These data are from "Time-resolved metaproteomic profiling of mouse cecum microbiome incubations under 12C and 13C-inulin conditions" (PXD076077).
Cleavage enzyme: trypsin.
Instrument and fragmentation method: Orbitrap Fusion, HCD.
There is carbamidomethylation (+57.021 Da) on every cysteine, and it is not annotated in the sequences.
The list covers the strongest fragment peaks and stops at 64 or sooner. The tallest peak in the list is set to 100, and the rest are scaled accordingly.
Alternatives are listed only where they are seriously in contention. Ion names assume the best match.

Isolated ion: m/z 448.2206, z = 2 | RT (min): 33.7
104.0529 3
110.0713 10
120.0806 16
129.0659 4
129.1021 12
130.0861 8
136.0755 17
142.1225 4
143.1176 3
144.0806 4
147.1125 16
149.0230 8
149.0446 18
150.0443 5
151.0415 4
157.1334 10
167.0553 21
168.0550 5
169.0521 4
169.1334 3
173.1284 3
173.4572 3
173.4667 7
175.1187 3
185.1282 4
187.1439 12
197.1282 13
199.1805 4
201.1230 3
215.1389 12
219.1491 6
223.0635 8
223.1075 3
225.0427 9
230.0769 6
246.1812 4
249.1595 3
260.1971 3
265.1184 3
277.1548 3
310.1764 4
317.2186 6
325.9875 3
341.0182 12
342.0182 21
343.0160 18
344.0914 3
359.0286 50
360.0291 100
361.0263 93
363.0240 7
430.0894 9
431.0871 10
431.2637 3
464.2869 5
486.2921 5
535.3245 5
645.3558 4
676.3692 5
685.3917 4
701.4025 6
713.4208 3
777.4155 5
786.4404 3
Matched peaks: {"104.0529": "immonium M", "120.0806": "immonium F", "129.1021": "y1-H2O", "130.0861": "y1-NH3", "147.1125": "y1", "230.0769": "b2", "260.1971": "y2", "317.2186": "y3", "344.0914": "b3-NH3", "464.2869": "y4", "535.3245": "y5"}
Likeliest peptide: DNMAFGLK (prob. 90%)
Modifications: none | Elemental formula: C39H62N10O12S | Explained intensity: 12% | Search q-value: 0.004 | Measured neutral mass: 894.427 Da | Peptide ends: one end was not made by the enzyme | Order not shown by the fragments: D1-N2